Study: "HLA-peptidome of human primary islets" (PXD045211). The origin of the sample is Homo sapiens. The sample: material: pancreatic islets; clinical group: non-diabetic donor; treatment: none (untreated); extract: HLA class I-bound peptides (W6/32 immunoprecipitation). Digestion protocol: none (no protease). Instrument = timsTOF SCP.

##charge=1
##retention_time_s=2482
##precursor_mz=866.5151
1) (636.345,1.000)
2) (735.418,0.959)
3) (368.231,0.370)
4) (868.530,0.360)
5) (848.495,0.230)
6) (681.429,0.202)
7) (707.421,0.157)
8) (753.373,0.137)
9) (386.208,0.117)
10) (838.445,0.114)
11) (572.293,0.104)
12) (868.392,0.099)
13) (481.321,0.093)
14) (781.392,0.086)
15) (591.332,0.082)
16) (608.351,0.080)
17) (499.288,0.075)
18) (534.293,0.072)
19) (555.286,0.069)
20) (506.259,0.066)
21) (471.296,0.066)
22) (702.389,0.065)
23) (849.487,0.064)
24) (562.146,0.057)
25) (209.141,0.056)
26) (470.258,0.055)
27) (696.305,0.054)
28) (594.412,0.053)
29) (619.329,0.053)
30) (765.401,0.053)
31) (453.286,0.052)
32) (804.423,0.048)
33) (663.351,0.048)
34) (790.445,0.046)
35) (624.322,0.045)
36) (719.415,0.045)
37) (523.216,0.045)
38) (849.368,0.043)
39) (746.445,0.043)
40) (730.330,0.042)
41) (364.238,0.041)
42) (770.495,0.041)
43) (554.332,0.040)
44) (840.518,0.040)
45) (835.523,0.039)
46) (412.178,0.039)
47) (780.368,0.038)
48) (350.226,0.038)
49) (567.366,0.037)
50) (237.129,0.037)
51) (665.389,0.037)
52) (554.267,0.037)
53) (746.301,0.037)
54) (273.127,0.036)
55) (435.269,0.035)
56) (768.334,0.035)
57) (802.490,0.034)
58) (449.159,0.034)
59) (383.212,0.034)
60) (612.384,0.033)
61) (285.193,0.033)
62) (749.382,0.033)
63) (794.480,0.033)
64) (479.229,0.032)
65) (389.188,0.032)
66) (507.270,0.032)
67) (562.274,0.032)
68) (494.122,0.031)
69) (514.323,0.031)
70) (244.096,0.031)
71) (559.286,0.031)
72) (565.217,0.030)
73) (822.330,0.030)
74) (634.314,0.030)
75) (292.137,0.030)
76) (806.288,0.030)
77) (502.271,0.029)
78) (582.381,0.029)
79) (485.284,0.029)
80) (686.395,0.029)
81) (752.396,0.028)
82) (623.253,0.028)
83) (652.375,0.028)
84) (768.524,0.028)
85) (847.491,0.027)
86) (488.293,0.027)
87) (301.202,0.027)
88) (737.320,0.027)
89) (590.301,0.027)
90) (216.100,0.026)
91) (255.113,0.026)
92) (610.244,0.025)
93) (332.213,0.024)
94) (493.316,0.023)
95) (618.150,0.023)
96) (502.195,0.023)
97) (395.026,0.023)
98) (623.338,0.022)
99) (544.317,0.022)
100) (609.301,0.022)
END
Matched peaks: y3 = 368.23 | y4 = 481.32 | y5 = 594.41 | y6 = 681.43 | b3 = 273.13 | b4 = 386.21 | b5 = 499.29 | b6 = 636.35 | b7 = 735.42 | y3-H2O = 350.23 | b6-NH3 = 619.33 | a5 = 471.30 | a6 = 608.35 | a7 = 707.42 | precursor-H2O = 848.50 | precursor-NH3 = 849.49 | int QS = 216.10 | int LIH = 364.24
Suggested sequence: GQSLIHVI - 99%
Mods: none; Elemental formula: C39H67N11O11; Theoretical neutral mass: 865.5022 Da; Explained intensity: 50%; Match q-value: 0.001; Precursor neutral mass: 865.508 Da